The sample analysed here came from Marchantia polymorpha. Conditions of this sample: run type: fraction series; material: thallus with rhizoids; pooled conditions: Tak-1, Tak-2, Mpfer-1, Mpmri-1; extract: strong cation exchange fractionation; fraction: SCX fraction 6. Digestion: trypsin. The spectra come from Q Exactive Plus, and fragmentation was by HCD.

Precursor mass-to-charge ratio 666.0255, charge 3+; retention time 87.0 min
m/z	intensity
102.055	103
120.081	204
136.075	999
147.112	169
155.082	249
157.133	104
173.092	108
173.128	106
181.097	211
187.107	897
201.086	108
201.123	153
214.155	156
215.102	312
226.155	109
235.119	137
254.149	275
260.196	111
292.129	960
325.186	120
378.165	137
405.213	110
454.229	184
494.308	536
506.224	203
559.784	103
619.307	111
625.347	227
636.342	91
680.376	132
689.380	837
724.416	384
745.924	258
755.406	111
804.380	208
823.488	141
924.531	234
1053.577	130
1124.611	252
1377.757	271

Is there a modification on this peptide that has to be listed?
No.

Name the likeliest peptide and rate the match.
DVYQIPGVAETVVMPHIK
Estimated confidence: 0.99
Other possibilities: n/a

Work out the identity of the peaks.
102.06: immonium E
136.08: immonium Y
147.11: y1
155.08: PG internal
173.09: AE-CO internal
173.13: TV-CO internal
187.11: a2
201.09: AE internal
201.12: TV internal
215.10: b2
235.12: PH internal
254.15: PGV internal
260.20: y2
292.13: YQ internal
325.19: PGVA internal
378.17: b3
405.21: YQI internal
454.23: PGVAE internal
494.31: y4
506.22: b4
619.31: b5
625.35: y5
680.38: y13-H2O++
689.38: y13++
724.42: y6
745.92: y14++
823.49: y7
924.53: y8
1053.58: y9
1124.61: y10
1377.76: y13

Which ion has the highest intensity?
m/z 136.075: immonium Y, the immonium ion of tyrosine.

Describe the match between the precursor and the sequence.
Theoretical m/z = 666.0239, thus error = +2.4 ppm.

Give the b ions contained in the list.
b2, b3, b4 and b5.

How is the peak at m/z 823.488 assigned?
m/z: 823.488 | Ion: y7 | Description: the last 7 residues (VVMPHIK), charge 1+